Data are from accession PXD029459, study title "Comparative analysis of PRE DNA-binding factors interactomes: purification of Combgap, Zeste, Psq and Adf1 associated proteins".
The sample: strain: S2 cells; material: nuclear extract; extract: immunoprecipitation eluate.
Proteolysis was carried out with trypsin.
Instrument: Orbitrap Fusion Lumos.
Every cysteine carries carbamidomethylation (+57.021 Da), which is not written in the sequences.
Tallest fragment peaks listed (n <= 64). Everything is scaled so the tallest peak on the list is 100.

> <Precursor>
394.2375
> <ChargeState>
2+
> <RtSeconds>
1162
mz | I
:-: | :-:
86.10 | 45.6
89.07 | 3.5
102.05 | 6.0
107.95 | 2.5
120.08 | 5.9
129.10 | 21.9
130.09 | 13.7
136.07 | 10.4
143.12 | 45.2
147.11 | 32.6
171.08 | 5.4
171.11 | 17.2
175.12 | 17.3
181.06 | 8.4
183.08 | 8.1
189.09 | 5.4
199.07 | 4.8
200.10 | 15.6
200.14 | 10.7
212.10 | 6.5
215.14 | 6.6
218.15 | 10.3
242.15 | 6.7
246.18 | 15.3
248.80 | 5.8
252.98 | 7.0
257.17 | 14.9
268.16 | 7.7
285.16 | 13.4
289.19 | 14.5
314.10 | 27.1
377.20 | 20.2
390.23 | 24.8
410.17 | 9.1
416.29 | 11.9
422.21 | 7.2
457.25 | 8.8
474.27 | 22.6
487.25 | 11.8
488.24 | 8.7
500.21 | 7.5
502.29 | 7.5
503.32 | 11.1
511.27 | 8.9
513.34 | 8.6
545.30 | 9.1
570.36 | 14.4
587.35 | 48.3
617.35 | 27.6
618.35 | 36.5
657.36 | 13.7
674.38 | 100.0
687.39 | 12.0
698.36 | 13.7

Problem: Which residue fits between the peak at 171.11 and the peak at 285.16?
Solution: Observed 114.05, residue mass 114.04, matched to asparagine (N).

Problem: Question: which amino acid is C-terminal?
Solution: It is lysine (K).

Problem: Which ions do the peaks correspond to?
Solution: 147.11 -> y1 +K | 218.15 -> y2 +A | 289.19 -> y3 +A | 390.23 -> y4 +T | 503.32 -> y5 +I | 617.35 -> y6 +N | 674.38 -> y7 +G | 171.11 -> b2 +LG | 285.16 -> b3 +N | 129.10 -> y1-H2O | 130.09 -> y1-NH3 | 200.14 -> y2-H2O | 657.36 -> y7-NH3 | 143.12 -> a2 | 86.10 -> immonium L/I

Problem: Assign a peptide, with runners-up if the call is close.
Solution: LGNITAAK
Confidence in the match: high

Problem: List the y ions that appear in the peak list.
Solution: y1, y2, y3, y4, y5, y6 and y7.